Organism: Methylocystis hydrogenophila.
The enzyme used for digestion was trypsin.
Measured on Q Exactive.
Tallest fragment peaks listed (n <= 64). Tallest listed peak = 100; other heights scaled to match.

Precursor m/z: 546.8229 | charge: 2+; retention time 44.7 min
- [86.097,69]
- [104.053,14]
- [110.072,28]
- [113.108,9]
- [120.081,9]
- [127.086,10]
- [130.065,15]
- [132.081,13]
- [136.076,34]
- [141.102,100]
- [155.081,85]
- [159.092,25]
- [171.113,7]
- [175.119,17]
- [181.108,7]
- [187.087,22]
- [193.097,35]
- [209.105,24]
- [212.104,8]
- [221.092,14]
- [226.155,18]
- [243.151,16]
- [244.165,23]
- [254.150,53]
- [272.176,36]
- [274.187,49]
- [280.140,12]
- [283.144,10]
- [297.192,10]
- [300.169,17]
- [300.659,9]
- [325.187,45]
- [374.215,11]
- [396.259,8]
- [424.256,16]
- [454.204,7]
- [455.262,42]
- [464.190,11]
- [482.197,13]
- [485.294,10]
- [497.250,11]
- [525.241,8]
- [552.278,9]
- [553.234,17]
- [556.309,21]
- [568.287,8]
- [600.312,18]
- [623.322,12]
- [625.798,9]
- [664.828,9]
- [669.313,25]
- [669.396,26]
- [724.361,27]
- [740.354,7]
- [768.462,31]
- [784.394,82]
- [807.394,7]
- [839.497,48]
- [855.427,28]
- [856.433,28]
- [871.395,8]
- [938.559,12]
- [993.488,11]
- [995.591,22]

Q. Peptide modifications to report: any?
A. No reportable modification.

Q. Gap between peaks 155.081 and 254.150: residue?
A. Subtraction gives 99.069, which matches the residue mass of valine (V) (99.068).

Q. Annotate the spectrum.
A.
y2: 244.165
y4: 455.262
y5: 556.309
y6: 669.396
y7: 768.462
y8: 839.497
y9: 938.559
y10: 995.591
b2: 155.081
b3: 254.150
b4: 325.187
b5: 424.256
a2: 127.086
a3: 226.155
a4: 297.192
a5: 396.259
imm. L/I: 86.097

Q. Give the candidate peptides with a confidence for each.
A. PGVAVITPNPK, confident, 99%